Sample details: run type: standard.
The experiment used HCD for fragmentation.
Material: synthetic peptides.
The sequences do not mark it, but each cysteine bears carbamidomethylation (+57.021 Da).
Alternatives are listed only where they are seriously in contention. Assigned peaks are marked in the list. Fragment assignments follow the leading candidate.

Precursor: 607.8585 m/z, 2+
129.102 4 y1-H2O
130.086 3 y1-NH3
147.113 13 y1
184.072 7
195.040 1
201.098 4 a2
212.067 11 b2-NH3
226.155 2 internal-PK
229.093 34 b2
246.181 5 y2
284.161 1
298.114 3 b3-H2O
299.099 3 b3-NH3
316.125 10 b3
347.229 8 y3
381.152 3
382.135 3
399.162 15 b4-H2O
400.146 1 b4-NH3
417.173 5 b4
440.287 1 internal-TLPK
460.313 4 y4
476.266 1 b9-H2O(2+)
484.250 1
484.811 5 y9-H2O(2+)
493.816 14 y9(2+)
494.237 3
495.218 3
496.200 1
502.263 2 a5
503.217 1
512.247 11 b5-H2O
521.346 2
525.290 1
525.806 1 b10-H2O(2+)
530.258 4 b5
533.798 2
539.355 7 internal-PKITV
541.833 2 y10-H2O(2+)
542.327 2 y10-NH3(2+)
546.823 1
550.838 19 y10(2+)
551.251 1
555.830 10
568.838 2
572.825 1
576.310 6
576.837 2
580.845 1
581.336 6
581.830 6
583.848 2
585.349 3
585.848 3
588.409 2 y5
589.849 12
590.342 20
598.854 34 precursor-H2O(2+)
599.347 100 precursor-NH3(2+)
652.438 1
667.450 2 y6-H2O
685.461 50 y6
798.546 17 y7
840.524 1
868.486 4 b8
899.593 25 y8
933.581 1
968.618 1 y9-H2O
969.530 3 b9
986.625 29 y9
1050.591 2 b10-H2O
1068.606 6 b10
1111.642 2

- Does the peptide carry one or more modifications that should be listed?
  No, none to report.

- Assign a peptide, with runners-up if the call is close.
  1) NNSTLPKITVK [0.99]

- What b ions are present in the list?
  b2, b3, b4, b5, b8, b9 and b10.

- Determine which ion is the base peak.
  m/z 599.347, ion precursor-NH3(2+), the whole peptide after loss of ammonia.

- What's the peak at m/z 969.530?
  The peak at m/z 969.530 is assigned to b9, which represents the first 9 residues (NNSTLPKIT), charge 1+.